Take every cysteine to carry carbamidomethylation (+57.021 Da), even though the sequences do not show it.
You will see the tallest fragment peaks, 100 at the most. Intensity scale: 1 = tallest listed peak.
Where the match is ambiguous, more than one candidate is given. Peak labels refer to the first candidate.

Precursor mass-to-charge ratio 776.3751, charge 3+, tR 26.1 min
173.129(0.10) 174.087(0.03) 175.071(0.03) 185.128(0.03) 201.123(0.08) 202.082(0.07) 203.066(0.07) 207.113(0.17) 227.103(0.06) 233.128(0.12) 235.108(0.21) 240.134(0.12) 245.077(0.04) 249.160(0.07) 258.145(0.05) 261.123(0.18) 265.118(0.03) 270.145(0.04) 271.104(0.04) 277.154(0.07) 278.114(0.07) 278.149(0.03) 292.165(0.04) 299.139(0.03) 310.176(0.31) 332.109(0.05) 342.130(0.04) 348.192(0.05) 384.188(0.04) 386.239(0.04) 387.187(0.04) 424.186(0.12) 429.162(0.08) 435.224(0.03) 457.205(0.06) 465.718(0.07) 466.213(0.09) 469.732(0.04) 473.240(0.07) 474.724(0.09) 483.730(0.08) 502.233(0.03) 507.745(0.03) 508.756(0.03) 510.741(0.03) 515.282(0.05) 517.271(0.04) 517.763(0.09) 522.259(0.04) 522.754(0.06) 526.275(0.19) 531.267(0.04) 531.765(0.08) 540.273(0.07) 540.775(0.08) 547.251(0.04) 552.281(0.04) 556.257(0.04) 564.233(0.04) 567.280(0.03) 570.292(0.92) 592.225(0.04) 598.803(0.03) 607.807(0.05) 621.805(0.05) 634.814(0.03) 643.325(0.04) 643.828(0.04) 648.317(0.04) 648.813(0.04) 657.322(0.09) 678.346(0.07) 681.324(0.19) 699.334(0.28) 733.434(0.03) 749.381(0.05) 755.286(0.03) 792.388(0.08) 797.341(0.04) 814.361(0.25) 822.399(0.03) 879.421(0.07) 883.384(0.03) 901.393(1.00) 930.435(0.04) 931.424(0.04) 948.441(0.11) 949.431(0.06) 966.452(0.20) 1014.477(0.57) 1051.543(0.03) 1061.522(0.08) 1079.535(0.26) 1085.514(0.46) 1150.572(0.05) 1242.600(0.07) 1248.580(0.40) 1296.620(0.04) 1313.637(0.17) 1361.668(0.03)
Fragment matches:
m/z 173.129: internal SI-28
m/z 174.087: internal NS-28
m/z 175.071: internal SS
m/z 185.128: internal AI
m/z 201.123: internal SI
m/z 202.082: internal NS
m/z 203.066: internal SD
m/z 207.113: internal YA-28
m/z 227.103: internal EP
m/z 233.128: internal PY-28
m/z 235.108: internal YA
m/z 240.134: b2-18
m/z 245.077: internal DE
m/z 249.160: internal IY-28
m/z 258.145: b2
m/z 261.123: internal PY
m/z 277.154: internal IY
m/z 278.114: internal YN
m/z 292.165: y2-18
m/z 310.176: y2
m/z 332.109: internal SDE
m/z 342.130: internal DEP
m/z 348.192: internal IYA
m/z 386.239: b3
m/z 387.187: internal EKE
m/z 424.186: internal PYY
m/z 429.162: internal SDEP
m/z 435.224: internal SIYA
m/z 473.240: y3
m/z 474.724: b8-18^2
m/z 483.730: b8^2
m/z 507.745: y8^2
m/z 515.282: b4
m/z 531.267: b9-18^2
m/z 540.273: b9^2
m/z 540.775: b9^2+i
m/z 552.281: y4-18
m/z 570.292: y4
m/z 621.805: b10^2
m/z 648.317: b11-18^2
m/z 648.813: b11-17^2
m/z 657.322: b11^2
m/z 678.346: b5
m/z 699.334: y5
m/z 792.388: b6
m/z 797.341: y6-17
m/z 814.361: y6
m/z 879.421: b7
m/z 883.384: y7-18
m/z 901.393: y7
m/z 948.441: b8-18
m/z 949.431: b8-17
m/z 966.452: b8
m/z 1014.477: y8
m/z 1051.543: a9
m/z 1061.522: b9-18
m/z 1079.535: b9
m/z 1085.514: y9
m/z 1242.600: b10
m/z 1248.580: y10
m/z 1296.620: b11-17
m/z 1313.637: b11
m/z 1361.668: y11
Assignment: KEKEYNSSIYAISDEPYYK
Estimated probability: 99%
PTMs: none
Precursor mass error: +1.3 ppm
Matched intensity: 81%
Bonds covered: 16 of 18
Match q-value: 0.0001
Taxon: Acetivibrio thermocellus

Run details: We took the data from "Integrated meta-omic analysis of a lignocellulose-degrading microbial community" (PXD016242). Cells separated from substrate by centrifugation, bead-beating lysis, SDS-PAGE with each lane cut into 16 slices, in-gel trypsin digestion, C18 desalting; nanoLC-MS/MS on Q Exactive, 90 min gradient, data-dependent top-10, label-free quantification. Proteins were digested with trypsin. The measurements used Q Exactive as the mass spectrometer and HCD for fragmentation.